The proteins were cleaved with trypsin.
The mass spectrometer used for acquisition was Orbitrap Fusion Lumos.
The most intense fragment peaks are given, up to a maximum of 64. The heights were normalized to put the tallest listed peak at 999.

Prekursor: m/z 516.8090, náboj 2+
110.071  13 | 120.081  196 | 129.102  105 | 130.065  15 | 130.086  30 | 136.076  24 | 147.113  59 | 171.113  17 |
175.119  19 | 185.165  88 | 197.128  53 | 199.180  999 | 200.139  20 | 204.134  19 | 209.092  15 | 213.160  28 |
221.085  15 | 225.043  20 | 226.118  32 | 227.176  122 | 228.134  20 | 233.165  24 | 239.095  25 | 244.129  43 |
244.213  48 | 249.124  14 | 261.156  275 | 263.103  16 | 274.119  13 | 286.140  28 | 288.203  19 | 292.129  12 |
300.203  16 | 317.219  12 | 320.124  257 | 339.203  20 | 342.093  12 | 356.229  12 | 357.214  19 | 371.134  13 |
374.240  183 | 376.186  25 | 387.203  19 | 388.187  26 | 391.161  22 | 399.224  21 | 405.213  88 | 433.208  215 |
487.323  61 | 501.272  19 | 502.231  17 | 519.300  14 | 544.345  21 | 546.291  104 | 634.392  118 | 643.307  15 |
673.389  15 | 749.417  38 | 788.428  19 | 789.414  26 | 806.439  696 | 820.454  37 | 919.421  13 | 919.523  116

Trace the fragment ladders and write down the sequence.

From precursor m/z 516.8090 and charge 2+, the neutral mass comes to 1031.603 Da.

Starting from water plus a proton (19.018), the y series reads from the C-terminus:
y1 147.113: +128.095 = K
y2 261.156: +114.043 = N
y3 374.240: +113.084 = L/I
y4 487.323: +113.083 = L/I
y5 634.392: +147.069 = F
y6 749.417: +115.025 = D
y7 806.439: +57.022 = G
y8 919.523: +113.084 = L/I
The last y ion falls 113.09 short of MH+, which corresponds to L/I

b series from the N-terminal end, starting value H+ (1.007):
b2 227.176: +226.169 = perhaps L/I + L/I
b4 399.224: +172.048 = perhaps D + G (order unknown)
b5 546.291: +147.067 = F

The peptide comes out as LIGDFLLNK, calculated mass 1031.602 Da. Caveat: nothing in these steps tells L from I.

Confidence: 0.99
Fragment ions:
  120.081 immonium F
  129.102 y1-H2O
  130.086 y1-NH3
  147.113 y1
  171.113 internal-IG
  199.180 a2
  200.139 internal-LN-CO
  227.176 b2
  228.134 internal-LN
  244.129 y2-NH3
  261.156 y2
  263.103 internal-DF
  286.140 internal-IGD
  320.124 internal-GDF
  356.229 y3-H2O
  357.214 y3-NH3
  374.240 y3
  376.186 internal-DFL
  399.224 b4
  433.208 internal-IGDF
  487.323 y4
  546.291 b5
  634.392 y5
  749.417 y6
  788.428 y7-H2O
  789.414 y7-NH3
  806.439 y7
  919.523 y8